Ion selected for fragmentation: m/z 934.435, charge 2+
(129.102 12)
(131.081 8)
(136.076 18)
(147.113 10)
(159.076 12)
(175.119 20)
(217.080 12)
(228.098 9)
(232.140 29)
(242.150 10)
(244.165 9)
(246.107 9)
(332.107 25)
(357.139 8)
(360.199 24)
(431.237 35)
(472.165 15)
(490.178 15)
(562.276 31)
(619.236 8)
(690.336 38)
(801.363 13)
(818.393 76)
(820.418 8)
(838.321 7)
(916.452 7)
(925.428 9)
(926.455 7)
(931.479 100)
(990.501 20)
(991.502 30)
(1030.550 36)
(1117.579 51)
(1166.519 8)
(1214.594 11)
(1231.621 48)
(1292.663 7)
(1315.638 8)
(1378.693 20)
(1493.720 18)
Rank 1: SASEDFNSVIQQMAQGR
Assignment confidence: confident, 99%
PTMs: none; Elemental formula: C76H122N24O29S; Calculated mass: 1866.8530 Da; Backbone bonds with an ion: 15 of 16; Species: Mus musculus; Neutral mass: 1866.855 Da; Order not fixed by the main ion series: S1-A2
Matched peaks: 931.479 is y8+, 818.393 is y7+, 1117.579 is y10+, 1231.621 is y11+, 690.336 is y6+, 1030.550 is y9+, 431.237 is y4+, 562.276 is y5+, 232.140 is y2+, 332.107 is internal-SED, 360.199 is y3+, 1378.693 is y12+, 175.119 is y1+, 1493.720 is y13+, 472.165 is b5-H2O+, 490.178 is b5+, 801.363 is y7-NH3+, 159.076 is b2+, 217.080 is internal-SE, 1214.594 is y11-NH3+, 242.150 is internal-IQ, 925.428 is parent-H2O++, 228.098 is b3-H2O+, 246.107 is b3+, 357.139 is b4-H2O+, 619.236 is b6-H2O+, 131.081 is a2+, 838.321 is b8+

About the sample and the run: The sample was prepared from Mus musculus. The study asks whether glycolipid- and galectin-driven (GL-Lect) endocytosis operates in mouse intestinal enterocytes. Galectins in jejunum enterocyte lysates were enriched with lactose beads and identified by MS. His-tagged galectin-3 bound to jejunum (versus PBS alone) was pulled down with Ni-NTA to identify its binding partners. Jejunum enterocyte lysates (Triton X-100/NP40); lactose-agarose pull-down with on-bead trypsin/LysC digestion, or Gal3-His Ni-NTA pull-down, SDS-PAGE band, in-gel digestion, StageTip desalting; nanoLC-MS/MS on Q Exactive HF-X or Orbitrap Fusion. Conditions of this sample: strain: C57BL/6; material: jejunum enterocytes. The peptides result from digestion with trypsin. Fragmentation was done with HCD.